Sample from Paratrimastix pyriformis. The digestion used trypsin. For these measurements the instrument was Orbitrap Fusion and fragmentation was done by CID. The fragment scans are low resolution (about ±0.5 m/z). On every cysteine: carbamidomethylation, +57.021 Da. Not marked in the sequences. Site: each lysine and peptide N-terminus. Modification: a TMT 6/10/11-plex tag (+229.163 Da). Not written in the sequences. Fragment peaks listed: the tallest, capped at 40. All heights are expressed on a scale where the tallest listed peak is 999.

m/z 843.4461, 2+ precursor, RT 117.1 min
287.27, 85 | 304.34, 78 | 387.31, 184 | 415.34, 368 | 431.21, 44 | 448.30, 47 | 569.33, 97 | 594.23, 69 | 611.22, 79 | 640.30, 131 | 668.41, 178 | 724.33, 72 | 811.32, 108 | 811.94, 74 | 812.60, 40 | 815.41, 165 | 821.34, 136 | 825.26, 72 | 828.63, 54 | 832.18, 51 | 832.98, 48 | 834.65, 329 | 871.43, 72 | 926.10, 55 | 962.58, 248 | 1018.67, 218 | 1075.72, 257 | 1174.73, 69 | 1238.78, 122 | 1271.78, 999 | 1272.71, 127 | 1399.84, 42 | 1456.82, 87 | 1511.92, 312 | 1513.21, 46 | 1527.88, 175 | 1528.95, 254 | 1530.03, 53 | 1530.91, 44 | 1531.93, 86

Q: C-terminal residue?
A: Arginine, R.

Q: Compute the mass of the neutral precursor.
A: 1684.878 Da, calculated as (m/z − 1.00728) × 2.

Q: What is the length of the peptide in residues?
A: Peptide length = 13 residues.

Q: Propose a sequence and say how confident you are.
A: GQPGVFFIYGTDR
Probability: 99%
Other candidates: nothing close

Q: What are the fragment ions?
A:
- b1, 287.27
- a2, 387.31
- b2, 415.34
- y4-NH3, 431.21
- y4, 448.30
- b4, 569.33
- y5-NH3, 594.23
- y5, 611.22
- a5, 640.30
- b5, 668.41
- y6, 724.33
- b6, 815.41
- parent-H2O 2+, 834.65
- y7, 871.43
- b7, 962.58
- y8, 1018.67
- b8, 1075.72
- y10, 1174.73
- b9, 1238.78
- y11, 1271.78
- y11 M+1, 1272.71
- y12, 1399.84
- b12, 1511.92

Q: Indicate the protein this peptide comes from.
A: Uncharacterized protein (PAPYR_7725, A0ABQ8UC97), residues 58 to 70.

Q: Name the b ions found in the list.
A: b1, b2, b4, b5, b6, b7, b8, b9 and b12.

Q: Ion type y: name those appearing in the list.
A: y4, y5, y6, y7, y8, y10, y11 and y12.